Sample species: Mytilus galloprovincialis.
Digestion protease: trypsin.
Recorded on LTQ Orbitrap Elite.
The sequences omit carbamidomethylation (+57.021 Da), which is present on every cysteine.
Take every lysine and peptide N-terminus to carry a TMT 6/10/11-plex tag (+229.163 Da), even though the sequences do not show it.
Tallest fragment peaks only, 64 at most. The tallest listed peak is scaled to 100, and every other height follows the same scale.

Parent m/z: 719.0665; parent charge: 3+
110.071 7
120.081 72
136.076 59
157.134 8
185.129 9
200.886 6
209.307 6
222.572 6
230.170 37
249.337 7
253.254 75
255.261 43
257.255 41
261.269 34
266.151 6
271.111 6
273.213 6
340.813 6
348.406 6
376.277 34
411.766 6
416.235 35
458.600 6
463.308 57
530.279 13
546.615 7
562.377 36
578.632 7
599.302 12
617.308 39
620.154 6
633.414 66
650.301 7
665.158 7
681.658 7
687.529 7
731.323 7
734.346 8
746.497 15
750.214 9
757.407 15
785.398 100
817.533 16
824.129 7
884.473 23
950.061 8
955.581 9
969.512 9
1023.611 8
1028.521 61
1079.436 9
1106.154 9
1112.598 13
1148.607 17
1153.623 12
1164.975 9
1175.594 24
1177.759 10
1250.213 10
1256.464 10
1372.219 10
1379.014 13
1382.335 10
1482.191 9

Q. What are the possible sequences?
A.
1. ADNSPAVSGFYAIAVSK: 0.99

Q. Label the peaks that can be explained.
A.
  785.398 b6
  120.081 immonium F
  633.414 y4
  1028.521 b9
  136.076 immonium Y
  463.308 y2
  617.308 b4
  230.170 cleaved tag
  562.377 y3
  416.235 b2
  376.277 y1
  1175.594 b10
  884.473 b7
  817.533 y6
  746.497 y5
  757.407 a6
  530.279 b3
  599.302 b4-H2O
  185.129 int AI
  157.134 int AI-CO
  273.213 a1

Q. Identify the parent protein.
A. Uncharacterized protein (MGAL_10B068679, A0A8B6CG35), residues 36 to 52.